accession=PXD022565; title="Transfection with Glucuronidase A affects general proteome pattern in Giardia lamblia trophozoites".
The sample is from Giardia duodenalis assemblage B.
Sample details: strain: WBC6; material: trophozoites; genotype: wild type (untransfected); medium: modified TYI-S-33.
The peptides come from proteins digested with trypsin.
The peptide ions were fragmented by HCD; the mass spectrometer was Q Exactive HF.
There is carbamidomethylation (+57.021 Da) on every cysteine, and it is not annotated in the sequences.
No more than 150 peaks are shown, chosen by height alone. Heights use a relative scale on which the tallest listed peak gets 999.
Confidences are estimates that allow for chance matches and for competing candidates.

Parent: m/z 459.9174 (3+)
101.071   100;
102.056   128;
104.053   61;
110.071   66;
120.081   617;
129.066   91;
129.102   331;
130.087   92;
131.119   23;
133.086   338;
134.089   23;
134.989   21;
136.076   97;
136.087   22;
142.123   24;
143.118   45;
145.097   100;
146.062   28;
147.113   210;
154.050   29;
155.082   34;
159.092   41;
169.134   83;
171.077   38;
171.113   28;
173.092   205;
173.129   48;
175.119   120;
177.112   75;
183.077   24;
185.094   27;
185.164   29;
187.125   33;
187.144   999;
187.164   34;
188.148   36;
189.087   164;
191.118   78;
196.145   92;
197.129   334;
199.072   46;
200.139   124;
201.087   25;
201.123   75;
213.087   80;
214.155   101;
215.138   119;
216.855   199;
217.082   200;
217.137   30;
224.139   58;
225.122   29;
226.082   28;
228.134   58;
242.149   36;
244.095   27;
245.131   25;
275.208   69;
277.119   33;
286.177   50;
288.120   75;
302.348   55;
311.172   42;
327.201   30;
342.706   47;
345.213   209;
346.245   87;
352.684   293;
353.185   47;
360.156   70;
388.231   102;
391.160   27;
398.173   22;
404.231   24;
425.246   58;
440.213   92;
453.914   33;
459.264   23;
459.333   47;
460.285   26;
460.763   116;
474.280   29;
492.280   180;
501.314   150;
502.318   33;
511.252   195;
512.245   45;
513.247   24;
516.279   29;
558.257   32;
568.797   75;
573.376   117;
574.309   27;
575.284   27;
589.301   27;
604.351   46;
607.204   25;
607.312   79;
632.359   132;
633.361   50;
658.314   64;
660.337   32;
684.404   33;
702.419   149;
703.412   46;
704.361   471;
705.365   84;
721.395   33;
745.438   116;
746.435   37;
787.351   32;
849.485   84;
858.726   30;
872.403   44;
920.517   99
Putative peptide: QISEAFENLAKK
Estimated probability: 0.50
Other contenders: QISEAFENIAKK (confidence 0.50)
Precursor neutral mass: 1376.730 Da
Fragment matches (top candidate):
a(1)	101.071
immonium E	102.056
immonium F	120.081
y(1)-H2O	129.102
y(1)-NH3	130.087
y(1)	147.113
a(2)	214.155
b(2)-H2O	224.139
b(2)-NH3	225.122
b(2)	242.149
y(2)	275.208
internal SEA	288.120
b(3)-H2O	311.172
y(6)-H2O^2+	342.706
y(3)	346.245
internal FEN	391.160
y(7)^2+	425.246
b(4)-H2O	440.213
p-H2O^3+	453.914
b(5)-H2O	511.252
b(5)-NH3	512.245
b(5)-NH3 13C	513.247
y(9)-H2O^2+	516.279
y(10)^2+	568.797
y(5)	573.376
b(11)-H2O^2+	607.312
b(6)-H2O	658.314
y(6)-H2O	684.404
y(6)	702.419
b(7)-H2O	787.351
y(7)	849.485
y(8)	920.517